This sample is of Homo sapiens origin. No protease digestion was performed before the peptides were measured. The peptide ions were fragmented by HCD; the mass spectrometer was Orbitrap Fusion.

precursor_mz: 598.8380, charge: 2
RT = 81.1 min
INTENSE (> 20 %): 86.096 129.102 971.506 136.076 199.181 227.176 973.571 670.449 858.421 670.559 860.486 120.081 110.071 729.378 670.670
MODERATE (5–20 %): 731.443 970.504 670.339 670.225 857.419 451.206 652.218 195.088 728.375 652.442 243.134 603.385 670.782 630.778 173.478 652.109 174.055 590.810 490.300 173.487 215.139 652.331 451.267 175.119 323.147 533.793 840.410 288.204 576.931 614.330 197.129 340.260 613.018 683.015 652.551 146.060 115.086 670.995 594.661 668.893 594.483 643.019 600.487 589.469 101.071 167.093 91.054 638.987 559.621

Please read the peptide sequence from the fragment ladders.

For the precursor at m/z 598.8380 in charge state 2+, the neutral mass is 1195.661 Da.

For the y series, read from the C-terminus and start from water plus a proton (19.018):
y2 288.204: +269.186 = perhaps L/I + R (order unknown)
y3 451.267: +163.063 = Y
y4 614.330: +163.063 = Y
y5 728.375: +114.045 = N
y6 857.419: +129.044 = E
y7 970.504: +113.085 = L/I
Spacing between the final y ion and MH+: 226.16 = a mass that would fit L/I + L/I

Starting from a proton (1.007), the b series reads from the N-terminus:
b2 227.176: +226.169 = a mass that would fit L/I + L/I
b3 340.260: +113.084 = L/I

Combined: [gap 226.169]LENYY[gap 269.186]. These steps give only the mass of each gap. I and L are not distinguished.

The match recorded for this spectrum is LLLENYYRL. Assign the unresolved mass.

226.169 = LL (calculated 226.168)
269.186 = RL (calculated 269.185)
Whole peptide: calculated 1195.660 Da, measured 1195.661.

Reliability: 0.99
Labelled peaks:
288.204 y2
451.267 y3
614.330 y4
728.375 y5
857.419 y6
970.504 y7
227.176 b2
340.260 b3
729.378 b6-NH3
199.181 a2
86.096 immonium L/I
136.076 immonium Y